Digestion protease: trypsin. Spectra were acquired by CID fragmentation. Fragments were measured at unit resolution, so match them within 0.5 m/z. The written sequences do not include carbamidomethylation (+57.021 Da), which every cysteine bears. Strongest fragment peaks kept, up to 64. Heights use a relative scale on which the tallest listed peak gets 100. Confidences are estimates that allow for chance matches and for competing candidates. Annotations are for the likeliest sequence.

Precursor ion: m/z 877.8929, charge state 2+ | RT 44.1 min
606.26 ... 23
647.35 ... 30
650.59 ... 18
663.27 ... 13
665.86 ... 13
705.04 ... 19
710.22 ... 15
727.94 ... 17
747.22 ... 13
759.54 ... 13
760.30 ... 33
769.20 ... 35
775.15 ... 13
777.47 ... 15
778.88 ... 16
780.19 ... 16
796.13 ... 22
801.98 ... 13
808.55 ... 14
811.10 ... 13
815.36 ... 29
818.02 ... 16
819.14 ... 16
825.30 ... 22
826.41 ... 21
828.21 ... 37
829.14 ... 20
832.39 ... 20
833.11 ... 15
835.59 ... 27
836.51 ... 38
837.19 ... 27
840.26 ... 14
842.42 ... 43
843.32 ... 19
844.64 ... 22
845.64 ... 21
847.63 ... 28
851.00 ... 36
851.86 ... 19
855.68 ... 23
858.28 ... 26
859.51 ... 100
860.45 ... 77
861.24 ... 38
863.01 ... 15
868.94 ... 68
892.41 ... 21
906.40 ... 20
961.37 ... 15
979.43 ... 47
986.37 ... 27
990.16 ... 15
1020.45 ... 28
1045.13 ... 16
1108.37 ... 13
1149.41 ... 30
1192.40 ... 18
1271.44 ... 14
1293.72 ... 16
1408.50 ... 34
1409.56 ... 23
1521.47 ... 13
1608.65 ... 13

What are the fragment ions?
- 606.26: y6
- 769.20: y7
- 906.40: y8
- 1020.45: y9
- 842.42: y14²⁺
- 986.37: b8
- 1149.41: b9
- 1521.47: b13
- 1608.65: b14
- 647.35: y11²⁺ or b11²⁺
- 1408.50: y12 or b12
- 868.94: prec-H2O²⁺

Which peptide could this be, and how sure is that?
AFQDCINHYGSDISK
Estimated confidence: confident

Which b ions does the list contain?
b8, b9, b13 and b14.

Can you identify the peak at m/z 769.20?
m/z 769.20 is assigned as y7, that is, the last 7 residues (YGSDISK), charge 1+.